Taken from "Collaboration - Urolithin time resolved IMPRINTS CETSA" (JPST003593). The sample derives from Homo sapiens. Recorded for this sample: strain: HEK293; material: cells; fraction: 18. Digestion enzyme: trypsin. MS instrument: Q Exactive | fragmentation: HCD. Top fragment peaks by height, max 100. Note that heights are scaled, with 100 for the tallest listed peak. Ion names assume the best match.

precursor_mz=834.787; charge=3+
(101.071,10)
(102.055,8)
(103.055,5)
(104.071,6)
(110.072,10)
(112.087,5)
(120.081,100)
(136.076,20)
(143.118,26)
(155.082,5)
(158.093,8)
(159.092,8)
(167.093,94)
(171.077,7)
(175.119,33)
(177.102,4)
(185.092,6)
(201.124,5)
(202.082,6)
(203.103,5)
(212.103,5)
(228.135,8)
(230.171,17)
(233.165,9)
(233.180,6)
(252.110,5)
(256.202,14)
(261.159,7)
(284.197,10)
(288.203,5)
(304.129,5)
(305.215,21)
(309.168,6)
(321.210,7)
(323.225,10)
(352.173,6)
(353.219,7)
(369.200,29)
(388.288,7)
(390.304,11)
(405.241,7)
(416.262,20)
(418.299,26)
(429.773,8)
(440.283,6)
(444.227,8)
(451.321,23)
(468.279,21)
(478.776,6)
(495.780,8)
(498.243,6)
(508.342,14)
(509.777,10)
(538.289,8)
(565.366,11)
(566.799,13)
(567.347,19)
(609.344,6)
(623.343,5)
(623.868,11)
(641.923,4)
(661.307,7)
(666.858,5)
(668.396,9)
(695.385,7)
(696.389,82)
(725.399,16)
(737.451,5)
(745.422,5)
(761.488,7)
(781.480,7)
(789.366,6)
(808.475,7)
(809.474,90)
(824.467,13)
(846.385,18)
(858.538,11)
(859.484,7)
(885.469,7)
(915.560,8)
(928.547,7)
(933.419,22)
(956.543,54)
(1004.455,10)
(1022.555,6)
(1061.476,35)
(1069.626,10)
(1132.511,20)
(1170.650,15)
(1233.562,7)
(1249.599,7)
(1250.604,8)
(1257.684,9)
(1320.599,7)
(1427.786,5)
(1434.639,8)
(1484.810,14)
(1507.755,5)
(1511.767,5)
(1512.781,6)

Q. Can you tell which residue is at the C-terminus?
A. The residue is arginine (R).

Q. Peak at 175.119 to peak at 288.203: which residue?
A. The match is leucine or isoleucine (L/I): gap 113.084, residue mass 113.084.

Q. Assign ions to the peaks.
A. y1 +R (175.119), y2 +I (288.203), y3 +Q (416.262), y6 +TLD (745.422), y10 (1170.650), y11 +S (1257.684), y13 +GL (1427.786), y14 +G (1484.810), b1 +(tmtpro)-I (418.299), b2 +F (565.366), b3 +C(cam) (725.399), b4 +V (824.467), b5²⁺ +H(cam) (509.777), b6²⁺ +G (538.289), b7²⁺ +G (566.799), b8²⁺ +L (623.343), b9²⁺ +S (666.858), y1-NH3 (158.093), a1 (390.304), GGL internal (228.135), Imm-Q (101.071), Imm-H (110.072), Imm-R-NH3 (112.087), Imm-F (120.081), intact tag (305.215)

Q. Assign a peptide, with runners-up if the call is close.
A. (tmtpro)-IFC(cam)VH(cam)GGLSPSIQTLDQIR
Probability correct: 90%

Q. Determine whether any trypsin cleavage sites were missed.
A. Missed sites: 0.

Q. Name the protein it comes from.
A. Serine/threonine-protein phosphatase 4 catalytic subunit (PPP4C, P60510), residues 160 to 178.